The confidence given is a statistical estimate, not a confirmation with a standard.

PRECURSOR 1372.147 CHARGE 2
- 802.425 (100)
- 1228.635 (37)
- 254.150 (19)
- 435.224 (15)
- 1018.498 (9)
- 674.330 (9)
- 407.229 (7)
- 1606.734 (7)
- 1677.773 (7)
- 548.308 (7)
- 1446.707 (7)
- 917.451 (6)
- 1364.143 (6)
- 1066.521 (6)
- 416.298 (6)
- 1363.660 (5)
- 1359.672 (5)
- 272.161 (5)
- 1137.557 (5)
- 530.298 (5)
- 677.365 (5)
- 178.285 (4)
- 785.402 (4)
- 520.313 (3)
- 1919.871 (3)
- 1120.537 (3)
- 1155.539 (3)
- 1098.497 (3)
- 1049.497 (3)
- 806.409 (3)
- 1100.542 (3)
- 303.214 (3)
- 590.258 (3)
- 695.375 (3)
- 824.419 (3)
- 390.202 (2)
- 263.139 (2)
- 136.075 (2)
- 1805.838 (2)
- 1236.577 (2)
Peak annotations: 303.214 (y2 +RK), 416.298 (y3 +L), 802.425 (y6 +PC(cam)E), 917.451 (y7 +D), 1018.498 (y8 +T), 1228.635 (y10 +PI), 1359.672 (y11 +M), 1446.707 (y12 +S), 1606.734 (y13 +C(cam)), 1677.773 (y14 +A), 1805.838 (y15 +Q), 1919.871 (y16 +N), 1098.497 (y18 2+ +FE), 1236.577 (y20 2+ +YI), 272.161 (b3 +ATV), 435.224 (b4 +Y), 548.308 (b5 +I), 695.375 (b6 +F), 824.419 (b7 +E), 1066.521 (b9 +NQ), 1137.557 (b10 +A), 785.402 (y6-NH3), 254.150 (b3-H2O), 530.298 (b5-H2O), 677.365 (b6-H2O), 806.409 (b7-H2O), 1049.497 (b9-NH3), 1120.537 (b10-NH3), 407.229 (a4), 520.313 (a5), 263.139 (VY internal), 390.202 (IFE internal), 136.075 (imm. Y)
Best match: ATVYIFENQAC(cam)SMPITDPC(cam)ELRK - high, 99%
PTMs: carbamidomethylation on C11 and carbamidomethylation on C19 | Bond coverage: 16 of 22 | Species: Mus musculus | Observed mass: 2742.279 Da

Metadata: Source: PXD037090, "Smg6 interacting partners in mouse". This sample is of Mus musculus origin. The study asks how the NMD endonuclease SMG6 acts in male germ cells and whether it links to the chromatoid body and the piRNA pathway. Testis lysates from adult mice were immunoprecipitated with anti-SMG6, anti-SMG7 or rabbit IgG control, and the bound proteins were identified by mass spectrometry. Sample details: material: chromatoid body from testis; genotype: control (Smg6 floxed, Ngn3-Cre negative); extract: DDX4 immunoprecipitation (chromatoid body isolation). enzyme=trypsin. Setup: LTQ Orbitrap Elite, HCD.